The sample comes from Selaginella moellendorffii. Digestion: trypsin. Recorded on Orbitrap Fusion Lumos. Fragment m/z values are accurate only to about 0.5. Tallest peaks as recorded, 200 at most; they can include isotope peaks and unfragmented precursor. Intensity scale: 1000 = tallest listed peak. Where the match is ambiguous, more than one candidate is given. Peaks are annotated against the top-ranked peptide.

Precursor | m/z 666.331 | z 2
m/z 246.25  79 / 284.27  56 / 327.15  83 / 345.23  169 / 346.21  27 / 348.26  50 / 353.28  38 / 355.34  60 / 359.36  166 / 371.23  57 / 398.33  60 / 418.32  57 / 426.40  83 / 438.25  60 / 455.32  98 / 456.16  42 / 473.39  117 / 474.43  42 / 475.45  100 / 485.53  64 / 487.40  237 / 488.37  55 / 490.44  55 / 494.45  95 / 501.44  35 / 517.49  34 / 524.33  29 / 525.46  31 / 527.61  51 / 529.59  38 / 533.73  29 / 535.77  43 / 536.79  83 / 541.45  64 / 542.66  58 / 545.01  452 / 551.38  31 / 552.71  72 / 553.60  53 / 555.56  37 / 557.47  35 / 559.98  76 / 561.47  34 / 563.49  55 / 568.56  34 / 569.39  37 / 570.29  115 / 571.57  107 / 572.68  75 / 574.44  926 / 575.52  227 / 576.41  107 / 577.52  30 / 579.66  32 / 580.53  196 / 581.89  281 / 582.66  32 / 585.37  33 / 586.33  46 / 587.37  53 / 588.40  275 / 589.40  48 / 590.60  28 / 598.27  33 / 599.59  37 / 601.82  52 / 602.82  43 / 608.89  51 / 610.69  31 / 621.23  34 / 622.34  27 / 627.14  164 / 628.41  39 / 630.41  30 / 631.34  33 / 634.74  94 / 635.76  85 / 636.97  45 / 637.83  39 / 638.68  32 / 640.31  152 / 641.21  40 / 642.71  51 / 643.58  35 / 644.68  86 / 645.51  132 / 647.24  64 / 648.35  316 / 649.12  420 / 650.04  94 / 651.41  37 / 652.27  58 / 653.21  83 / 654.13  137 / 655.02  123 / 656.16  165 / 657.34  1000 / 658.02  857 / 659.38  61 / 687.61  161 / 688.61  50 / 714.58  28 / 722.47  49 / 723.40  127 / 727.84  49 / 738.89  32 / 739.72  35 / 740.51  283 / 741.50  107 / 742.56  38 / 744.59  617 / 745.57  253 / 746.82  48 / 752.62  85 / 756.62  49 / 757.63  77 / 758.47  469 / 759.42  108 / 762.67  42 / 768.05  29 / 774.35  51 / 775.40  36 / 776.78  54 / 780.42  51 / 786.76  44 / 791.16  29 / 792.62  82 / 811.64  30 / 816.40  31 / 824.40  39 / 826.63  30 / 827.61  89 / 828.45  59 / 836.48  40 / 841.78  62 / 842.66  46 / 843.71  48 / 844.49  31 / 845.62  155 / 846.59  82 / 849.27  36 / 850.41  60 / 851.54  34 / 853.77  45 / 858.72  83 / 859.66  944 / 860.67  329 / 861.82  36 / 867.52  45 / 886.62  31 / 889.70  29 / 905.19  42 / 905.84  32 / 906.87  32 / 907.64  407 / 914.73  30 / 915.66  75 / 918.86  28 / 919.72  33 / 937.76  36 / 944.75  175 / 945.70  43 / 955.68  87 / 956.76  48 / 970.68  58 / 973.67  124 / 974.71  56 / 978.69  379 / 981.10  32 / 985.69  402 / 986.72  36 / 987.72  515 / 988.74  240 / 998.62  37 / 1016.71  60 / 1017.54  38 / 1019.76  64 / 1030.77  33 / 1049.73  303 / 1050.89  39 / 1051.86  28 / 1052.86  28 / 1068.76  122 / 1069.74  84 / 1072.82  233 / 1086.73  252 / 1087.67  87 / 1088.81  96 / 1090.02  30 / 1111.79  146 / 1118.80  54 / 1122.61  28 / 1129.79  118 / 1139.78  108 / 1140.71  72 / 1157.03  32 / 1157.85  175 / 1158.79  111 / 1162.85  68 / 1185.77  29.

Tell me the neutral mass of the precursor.
Using (m/z − 1.00728) × 2, the mass is 1330.647 Da.

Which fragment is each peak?
  657.34 prec-H2O++
  859.66 y(8)+
  574.44 y(5)+
  744.59 y(7)+
  987.72 y(9)+
  758.47 b(8)+
  545.01 y(10)++
  860.67 y(8)+ M+1
  740.51 b(8)-H2O+
  588.40 b(6)+
  745.57 y(7)+ M+1
  1086.73 b(11)+
  988.74 y(9)+ M+1
  487.40 y(4)+
  575.52 y(5)+ M+1
  580.53 y(11)++
  345.23 b(4)+
  359.36 y(3)+
  687.61 y(6)+
  845.62 b(9)+
  645.51 b(7)+
  973.67 b(10)+
  473.39 b(5)+
  570.29 b(6)-H2O+
  759.42 b(8)+ M+1
  1139.78 b(12)-H2O+
  455.32 b(5)-H2O+
  1088.81 y(10)+
  494.45 y(9)++
  1087.67 b(11)+ M+1
  846.59 b(9)+ M+1
  246.25 y(2)+
  974.71 b(10)+ M+1
  488.37 y(4)+ M+1
  688.61 y(6)+ M+1
  589.40 b(6)+ M+1
  474.43 b(5)+ M+1
  456.16 b(5)-H2O+ M+1
  628.41 b(7)-NH3+
  557.47 y(5)-NH3+

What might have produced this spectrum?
{"GDATQDGLSQLAR": "99%"}

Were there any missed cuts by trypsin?
None.

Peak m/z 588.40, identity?
m/z 588.40 = b(6)+; the first 6 residues (GDATQD), charge 1+.

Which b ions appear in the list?
b4, b5, b6, b7, b8, b9, b10 and b11.

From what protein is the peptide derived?
SnoaL-like domain-containing protein (SELMODRAFT_149744, D8RTE7), residues 10 to 22; the same sequence is also encoded elsewhere (other genes: 1).